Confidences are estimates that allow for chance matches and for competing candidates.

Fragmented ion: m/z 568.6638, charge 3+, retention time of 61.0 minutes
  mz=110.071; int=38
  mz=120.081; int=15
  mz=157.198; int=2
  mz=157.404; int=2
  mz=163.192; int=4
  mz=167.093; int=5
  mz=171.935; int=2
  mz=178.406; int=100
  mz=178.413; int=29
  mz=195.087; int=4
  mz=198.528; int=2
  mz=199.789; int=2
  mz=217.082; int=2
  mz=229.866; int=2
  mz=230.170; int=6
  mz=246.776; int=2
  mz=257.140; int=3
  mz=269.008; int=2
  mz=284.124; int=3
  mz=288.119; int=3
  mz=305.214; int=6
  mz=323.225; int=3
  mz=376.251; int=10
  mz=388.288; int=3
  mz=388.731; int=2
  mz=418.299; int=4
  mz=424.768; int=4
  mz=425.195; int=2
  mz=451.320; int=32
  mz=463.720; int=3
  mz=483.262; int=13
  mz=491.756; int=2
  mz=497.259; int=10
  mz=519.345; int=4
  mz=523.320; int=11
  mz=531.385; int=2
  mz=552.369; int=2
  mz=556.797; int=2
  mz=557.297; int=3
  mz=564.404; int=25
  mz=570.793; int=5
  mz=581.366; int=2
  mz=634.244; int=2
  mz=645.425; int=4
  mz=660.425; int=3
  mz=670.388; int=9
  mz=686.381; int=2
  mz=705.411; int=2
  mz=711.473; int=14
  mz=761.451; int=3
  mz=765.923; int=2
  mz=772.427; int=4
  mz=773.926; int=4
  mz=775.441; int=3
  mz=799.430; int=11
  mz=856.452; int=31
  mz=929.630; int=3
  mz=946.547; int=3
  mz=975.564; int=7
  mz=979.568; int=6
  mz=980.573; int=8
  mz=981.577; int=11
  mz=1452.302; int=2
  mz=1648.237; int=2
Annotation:
* 451.320 = y1 +K[TMTpro]
* 564.404 = y2 +L
* 711.473 = y3 +F
* 424.768 = y4++ +H
* 376.251 = b1 +[TMTpro]-A
* 523.320 = b2 +F
* 670.388 = b3 +F
* 799.430 = b4 +E
* 856.452 = b5 +G
* 497.259 = b6++ +H
* 570.793 = b7++ +F
* 167.093 = internal GH-CO
* 195.087 = internal GH
* 110.071 = immonium H
* 120.081 = immonium F
* 305.214 = intact tag
Ranked matches:
1) [TMTpro]-AFFEGHFLK[TMTpro] 0.99
Calculated monoisotopic mass: 1702.9692 Da
Mass error: +0.2 ppm
Share of listed intensity explained: 45%
Observed mass: 1702.970 Da
Peptide ends: one end was not made by the enzyme

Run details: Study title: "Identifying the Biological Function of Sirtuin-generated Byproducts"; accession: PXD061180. The sample analysed here came from Homo sapiens. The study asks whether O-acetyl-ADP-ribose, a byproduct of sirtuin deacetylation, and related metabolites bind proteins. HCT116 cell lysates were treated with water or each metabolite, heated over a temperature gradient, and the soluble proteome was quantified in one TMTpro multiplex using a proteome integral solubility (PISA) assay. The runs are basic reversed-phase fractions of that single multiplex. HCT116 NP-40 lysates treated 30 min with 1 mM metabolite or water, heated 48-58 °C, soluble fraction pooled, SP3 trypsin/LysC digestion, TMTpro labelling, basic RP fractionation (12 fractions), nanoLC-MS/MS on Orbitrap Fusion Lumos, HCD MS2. Recorded for this sample: strain: HCT116; material: cell lysate; extract: soluble fraction after 48-58 °C heat gradient; multiplexed treatments: water control, O-acetyl-ADP-ribose, ADP-ribose, nicotinamide, NAD, AMP (1 mM each). Digest: trypsin. Tandem mass spectra were obtained on Orbitrap Fusion Lumos by means of HCD fragmentation.